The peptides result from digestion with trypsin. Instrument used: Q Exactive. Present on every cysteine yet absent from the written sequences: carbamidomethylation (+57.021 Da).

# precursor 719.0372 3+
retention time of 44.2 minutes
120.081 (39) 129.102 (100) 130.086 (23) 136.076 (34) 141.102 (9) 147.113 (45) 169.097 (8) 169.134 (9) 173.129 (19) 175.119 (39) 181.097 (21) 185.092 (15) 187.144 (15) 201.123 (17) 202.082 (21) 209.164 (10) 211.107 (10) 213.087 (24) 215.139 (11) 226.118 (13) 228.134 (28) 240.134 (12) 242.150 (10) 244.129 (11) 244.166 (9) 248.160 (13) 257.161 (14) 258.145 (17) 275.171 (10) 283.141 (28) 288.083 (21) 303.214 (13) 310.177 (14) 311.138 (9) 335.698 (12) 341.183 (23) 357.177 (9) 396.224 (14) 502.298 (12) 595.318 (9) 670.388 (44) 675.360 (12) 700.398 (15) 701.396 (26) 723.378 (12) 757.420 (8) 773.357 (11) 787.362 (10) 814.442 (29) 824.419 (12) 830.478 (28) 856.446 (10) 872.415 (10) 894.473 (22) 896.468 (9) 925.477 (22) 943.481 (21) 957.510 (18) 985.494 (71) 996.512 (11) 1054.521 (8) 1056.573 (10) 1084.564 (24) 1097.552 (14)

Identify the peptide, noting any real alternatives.
INELRETEVQEGSPANLQK
Conf.: near certain, 99%

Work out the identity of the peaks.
[(129.102, "y1-H2O"), (130.086, "y1-NH3"), (147.113, "y1"), (211.107, "b2-NH3"), (228.134, "b2"), (257.161, "y2-H2O"), (258.145, "y2-NH3"), (275.171, "y2"), (283.141, "PAN internal"), (335.698, "y6 2+"), (357.177, "b3"), (396.224, "PANL internal"), (502.298, "y4"), (670.388, "y6"), (757.420, "y7"), (814.442, "y8"), (856.446, "b7"), (925.477, "y9-H2O"), (943.481, "y9"), (985.494, "b8"), (1054.521, "y10-NH3"), (1056.573, "a9"), (1084.564, "b9")]